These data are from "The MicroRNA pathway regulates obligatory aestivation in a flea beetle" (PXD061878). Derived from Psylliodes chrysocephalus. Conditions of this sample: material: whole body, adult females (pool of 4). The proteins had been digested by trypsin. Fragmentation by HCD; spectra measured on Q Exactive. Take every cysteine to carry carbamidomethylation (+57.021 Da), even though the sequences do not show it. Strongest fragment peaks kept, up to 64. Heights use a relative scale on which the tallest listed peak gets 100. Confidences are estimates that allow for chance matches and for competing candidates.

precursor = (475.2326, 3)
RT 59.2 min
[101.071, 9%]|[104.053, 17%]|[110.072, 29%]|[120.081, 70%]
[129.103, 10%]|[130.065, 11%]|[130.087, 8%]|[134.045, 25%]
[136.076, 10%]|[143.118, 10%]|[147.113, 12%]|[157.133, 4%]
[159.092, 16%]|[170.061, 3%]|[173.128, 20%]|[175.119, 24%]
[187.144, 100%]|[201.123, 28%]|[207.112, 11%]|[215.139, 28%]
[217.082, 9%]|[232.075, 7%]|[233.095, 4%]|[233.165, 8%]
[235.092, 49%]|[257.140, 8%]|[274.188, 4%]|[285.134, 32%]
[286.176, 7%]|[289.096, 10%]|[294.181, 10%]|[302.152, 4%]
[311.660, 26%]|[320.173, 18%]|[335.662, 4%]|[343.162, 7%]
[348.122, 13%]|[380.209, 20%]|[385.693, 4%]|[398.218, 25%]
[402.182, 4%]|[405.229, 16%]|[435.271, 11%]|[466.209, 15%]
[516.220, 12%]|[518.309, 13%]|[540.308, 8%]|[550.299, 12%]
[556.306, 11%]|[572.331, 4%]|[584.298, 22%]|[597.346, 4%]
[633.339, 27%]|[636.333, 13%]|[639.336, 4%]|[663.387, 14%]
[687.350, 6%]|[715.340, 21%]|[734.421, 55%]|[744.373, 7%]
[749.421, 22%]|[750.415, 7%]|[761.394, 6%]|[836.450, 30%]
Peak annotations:
y_1 +R	175.119
y_2 +V	274.188
y_3 +M	405.229
y_4 +L	518.309
y_5 +D	633.339
y_6 +Q	761.394
b_2 +AC	232.075
b_3 +G	289.096
b_4 +L	402.182
b_5 +N	516.220
y_6-NH3	744.373
imm Q	101.071
imm M	104.053
imm F	120.081
Call: ACGLNFQDLMVR
Confidence: confident
Modifications: only the fixed ones | Chemical formula: C60H98N18O18S2 | Backbone bonds with an ion: 10 of 11 | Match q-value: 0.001 | From protein: Enoyl reductase (ER) domain-containing protein (PSYICH_LOCUS2328, A0A9P0CLS0) | Organism: Psylliodes chrysocephalus | Residues the ladder does not order: A1-C2